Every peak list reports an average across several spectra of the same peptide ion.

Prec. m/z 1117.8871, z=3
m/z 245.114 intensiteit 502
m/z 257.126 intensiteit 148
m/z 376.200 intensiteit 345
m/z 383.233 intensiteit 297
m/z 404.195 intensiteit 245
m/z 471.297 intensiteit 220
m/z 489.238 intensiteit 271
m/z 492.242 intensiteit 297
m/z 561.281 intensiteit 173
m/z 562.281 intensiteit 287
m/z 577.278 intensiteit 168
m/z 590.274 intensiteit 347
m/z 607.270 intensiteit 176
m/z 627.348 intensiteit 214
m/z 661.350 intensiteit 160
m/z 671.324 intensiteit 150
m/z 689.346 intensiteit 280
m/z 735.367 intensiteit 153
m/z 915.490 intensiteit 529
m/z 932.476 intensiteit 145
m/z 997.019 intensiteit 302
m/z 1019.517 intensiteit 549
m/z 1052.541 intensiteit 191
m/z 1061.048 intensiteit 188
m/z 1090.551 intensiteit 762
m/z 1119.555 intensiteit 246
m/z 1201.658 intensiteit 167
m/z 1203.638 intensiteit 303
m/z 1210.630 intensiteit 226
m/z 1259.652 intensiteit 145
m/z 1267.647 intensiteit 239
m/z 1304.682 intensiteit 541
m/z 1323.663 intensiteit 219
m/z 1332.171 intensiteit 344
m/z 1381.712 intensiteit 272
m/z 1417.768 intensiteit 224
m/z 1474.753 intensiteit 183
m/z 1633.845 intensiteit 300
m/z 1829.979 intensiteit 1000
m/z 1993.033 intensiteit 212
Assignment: GAAGFWVENGEIQYPVSEITIAGNLKDMWR
ID confidence: 99%
Alternatives: n/a
Modified residues: none
Calculated monoisotopic mass: 3350.6394 Da
Intensity explained: 79%
Protein match: Metalloprotease PmbA (pmbA, P0AFK0)
Order not shown by the fragments: G1-G4, G10-I12, P15-V16, S17-E18, G23-L25, M28-R30
Assigned peaks:
m/z 245.114 intensiteit 502 (?)
m/z 257.126 intensiteit 148 (b4)
m/z 376.200 intensiteit 345 (a5)
m/z 383.233 intensiteit 297 (?)
m/z 404.195 intensiteit 245 (b5)
m/z 471.297 intensiteit 220 (?)
m/z 489.238 intensiteit 271 (?)
m/z 492.242 intensiteit 297 (y3)
m/z 561.281 intensiteit 173 (?)
m/z 562.281 intensiteit 287 (a6)
m/z 577.278 intensiteit 168 (?)
m/z 590.274 intensiteit 347 (b6)
m/z 607.270 intensiteit 176 (y4)
m/z 627.348 intensiteit 214 (internal PVSEIT)
m/z 661.350 intensiteit 160 (a7)
m/z 671.324 intensiteit 150 (?)
m/z 689.346 intensiteit 280 (b7)
m/z 735.367 intensiteit 153 (y5)
m/z 915.490 intensiteit 529 (y16++)
m/z 932.476 intensiteit 145 (?)
m/z 997.019 intensiteit 302 (y17++)
m/z 1019.517 intensiteit 549 (y8)
m/z 1052.541 intensiteit 191 (y18-NH3++)
m/z 1061.048 intensiteit 188 (y18++)
m/z 1090.551 intensiteit 762 (y9)
m/z 1119.555 intensiteit 246 (?)
m/z 1201.658 intensiteit 167 (?)
m/z 1203.638 intensiteit 303 (y10)
m/z 1210.630 intensiteit 226 (y21++)
m/z 1259.652 intensiteit 145 (?)
m/z 1267.647 intensiteit 239 (y22++)
m/z 1304.682 intensiteit 541 (y11)
m/z 1323.663 intensiteit 219 (y23-NH3++)
m/z 1332.171 intensiteit 344 (y23++)
m/z 1381.712 intensiteit 272 (y24++)
m/z 1417.768 intensiteit 224 (y12)
m/z 1474.753 intensiteit 183 (y25++)
m/z 1633.845 intensiteit 300 (y14)
m/z 1829.979 intensiteit 1000 (y16)
m/z 1993.033 intensiteit 212 (y17)

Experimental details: Derived from Escherichia coli. The method of fragmentation was HCD.